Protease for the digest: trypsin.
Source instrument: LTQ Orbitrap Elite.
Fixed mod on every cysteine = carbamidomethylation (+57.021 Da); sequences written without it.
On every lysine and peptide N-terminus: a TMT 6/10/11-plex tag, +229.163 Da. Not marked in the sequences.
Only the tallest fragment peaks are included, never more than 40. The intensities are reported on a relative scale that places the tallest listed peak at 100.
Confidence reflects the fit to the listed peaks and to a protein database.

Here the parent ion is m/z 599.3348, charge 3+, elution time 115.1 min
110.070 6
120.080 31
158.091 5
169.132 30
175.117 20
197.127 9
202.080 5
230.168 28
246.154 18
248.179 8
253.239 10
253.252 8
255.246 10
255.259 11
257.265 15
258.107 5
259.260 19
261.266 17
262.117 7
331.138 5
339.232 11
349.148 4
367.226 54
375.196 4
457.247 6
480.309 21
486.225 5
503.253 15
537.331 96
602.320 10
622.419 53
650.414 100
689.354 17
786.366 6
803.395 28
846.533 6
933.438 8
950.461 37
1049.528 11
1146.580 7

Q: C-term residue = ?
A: Arginine, i.e. R.

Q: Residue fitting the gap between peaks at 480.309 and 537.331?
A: With a residue mass of 57.021, glycine (G) matches the gap of 57.022.

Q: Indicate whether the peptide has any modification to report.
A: No, none.

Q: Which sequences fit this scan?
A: HLGLPVFNSVQEAR
Probability correct: 99%
Not ruled out: none in contention

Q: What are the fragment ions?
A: 650.414 = b4, 537.331 = b3, 367.226 = b1, 622.419 = a4, 950.461 = y8, 120.080 = F immonium, 169.132 = internal-PV-CO, 230.168 = cleaved tag, 803.395 = y7, 480.309 = b2, 175.117 = y1, 246.154 = y2, 689.354 = y6, 503.253 = y4, 1049.528 = y9, 339.232 = a1, 602.320 = y5, 197.127 = internal-PV, 933.438 = y8-NH3, 262.117 = internal-FN, 1146.580 = y10, 786.366 = y7-NH3, 846.533 = b6, 110.070 = H immonium, 486.225 = y4-NH3, 158.091 = y1-NH3, 202.080 = internal-NS, 258.107 = internal-QE, 331.138 = internal-FNS-H2O, 375.196 = y3, 349.148 = internal-FNS

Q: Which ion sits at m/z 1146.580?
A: m/z 1146.580: y10, the last 10 residues (PVFNSVQEAR), charge 1+.